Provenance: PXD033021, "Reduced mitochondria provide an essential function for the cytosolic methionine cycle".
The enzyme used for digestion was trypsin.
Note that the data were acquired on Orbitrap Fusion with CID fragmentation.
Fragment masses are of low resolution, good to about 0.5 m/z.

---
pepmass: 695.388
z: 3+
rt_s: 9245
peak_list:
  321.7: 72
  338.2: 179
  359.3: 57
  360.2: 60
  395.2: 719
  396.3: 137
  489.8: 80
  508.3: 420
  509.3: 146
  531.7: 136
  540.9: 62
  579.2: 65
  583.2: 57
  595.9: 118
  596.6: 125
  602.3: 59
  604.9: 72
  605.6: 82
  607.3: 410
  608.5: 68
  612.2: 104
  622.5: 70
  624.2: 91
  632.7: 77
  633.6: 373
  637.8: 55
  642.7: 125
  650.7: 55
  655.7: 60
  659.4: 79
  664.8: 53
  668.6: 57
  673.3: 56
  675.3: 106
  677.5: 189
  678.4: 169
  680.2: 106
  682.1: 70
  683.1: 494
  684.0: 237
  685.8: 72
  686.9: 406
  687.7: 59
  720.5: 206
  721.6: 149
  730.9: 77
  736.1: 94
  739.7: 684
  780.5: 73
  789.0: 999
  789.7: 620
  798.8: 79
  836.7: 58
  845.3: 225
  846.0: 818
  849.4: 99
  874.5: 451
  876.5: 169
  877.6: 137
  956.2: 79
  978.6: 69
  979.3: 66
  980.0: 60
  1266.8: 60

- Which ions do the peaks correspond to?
  b12^2+: 789.0
y3: 395.2
b11^2+: 739.7
b10^2+: 683.1
b14^2+: 874.5
y4: 508.3
y5: 607.3
b9^2+: 633.6
b13^2+: 845.3
y6: 720.5
y2: 338.2
y8: 876.5
y4 isotope: 509.3
y3 isotope: 396.3
b8-H2O^2+: 595.9
y12^2+: 675.3
b5: 849.4
b8^2+: 604.9
b6: 978.6
y5 isotope: 608.5

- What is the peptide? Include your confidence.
  [+229.1629]-TLEYLETEGVLVLGYR (0.99)

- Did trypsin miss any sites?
  It has none.